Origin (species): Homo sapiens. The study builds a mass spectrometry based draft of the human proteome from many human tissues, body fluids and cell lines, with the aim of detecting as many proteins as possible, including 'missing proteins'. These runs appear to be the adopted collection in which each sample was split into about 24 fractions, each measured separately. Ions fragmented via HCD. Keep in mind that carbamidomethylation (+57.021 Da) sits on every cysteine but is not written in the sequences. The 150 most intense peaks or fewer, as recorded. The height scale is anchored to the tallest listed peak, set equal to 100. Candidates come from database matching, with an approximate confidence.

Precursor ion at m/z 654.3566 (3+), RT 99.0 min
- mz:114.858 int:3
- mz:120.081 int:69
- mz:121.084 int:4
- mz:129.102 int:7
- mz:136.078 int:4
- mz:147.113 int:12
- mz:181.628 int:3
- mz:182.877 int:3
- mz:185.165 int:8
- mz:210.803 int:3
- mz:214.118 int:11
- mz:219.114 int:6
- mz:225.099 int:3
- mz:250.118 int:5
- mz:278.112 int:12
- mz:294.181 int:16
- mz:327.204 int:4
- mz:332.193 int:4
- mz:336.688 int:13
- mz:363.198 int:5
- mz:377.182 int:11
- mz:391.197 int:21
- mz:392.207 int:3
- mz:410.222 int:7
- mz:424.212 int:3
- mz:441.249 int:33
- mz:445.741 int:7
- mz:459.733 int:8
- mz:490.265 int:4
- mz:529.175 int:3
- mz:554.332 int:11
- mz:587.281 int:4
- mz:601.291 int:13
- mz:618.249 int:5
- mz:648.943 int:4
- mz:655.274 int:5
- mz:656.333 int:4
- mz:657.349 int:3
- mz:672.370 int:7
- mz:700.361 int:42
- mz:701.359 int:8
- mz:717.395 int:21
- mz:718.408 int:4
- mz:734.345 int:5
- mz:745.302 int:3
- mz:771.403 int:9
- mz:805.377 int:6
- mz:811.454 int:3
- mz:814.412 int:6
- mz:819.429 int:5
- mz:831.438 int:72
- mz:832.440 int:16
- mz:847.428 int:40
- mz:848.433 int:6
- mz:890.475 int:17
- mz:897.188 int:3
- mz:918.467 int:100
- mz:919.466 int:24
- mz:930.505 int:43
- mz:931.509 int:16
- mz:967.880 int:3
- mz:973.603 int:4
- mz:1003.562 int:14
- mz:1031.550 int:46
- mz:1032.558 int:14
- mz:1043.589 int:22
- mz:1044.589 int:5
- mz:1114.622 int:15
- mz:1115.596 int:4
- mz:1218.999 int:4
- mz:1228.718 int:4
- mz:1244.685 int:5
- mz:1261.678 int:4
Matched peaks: 120.081 F immonium, 121.084 F immonium 13C, 129.102 y1-H2O, 147.113 y1, 214.118 int. VN, 219.114 int. FA, 250.118 int. NY-CO, 278.112 int. NY, 294.181 y2, 327.204 int. LVN, 377.182 int. VNY, 391.197 int. NYI, 441.249 y3, 459.733 b8²⁺, 490.265 int. LVNY, 554.332 y4, 601.291 b5, 672.370 y11-NH3²⁺, 700.361 b6, 701.359 b6 13C, 717.395 y5, 814.412 y6-NH3, 819.429 a7, 831.438 y6, 832.440 y6 13C, 847.428 b7, 848.433 b7 13C, 890.475 a8, 918.467 b8, 919.466 b8 13C, 930.505 y7, 931.509 y7 13C, 1031.550 b9, 1032.558 b9 13C, 1043.589 y8, 1044.589 y8 13C, 1114.622 y9
Peptide: LDRDTVFALVNYIFFK
Conf.: 0.99
Modified residues: none; Molecular formula: C95H141N21O24; Calculated mass: 1960.0458 Da; Precursor mass error: +1.1 ppm; Intensity explained: 82%; Bonds covered: 11 of 15; Protein: Alpha-1-antitrypsin (SERPINA1, P01009); Organism: Homo sapiens; Precursor neutral mass: 1960.048 Da; Order not fixed by the main ion series: L1-T5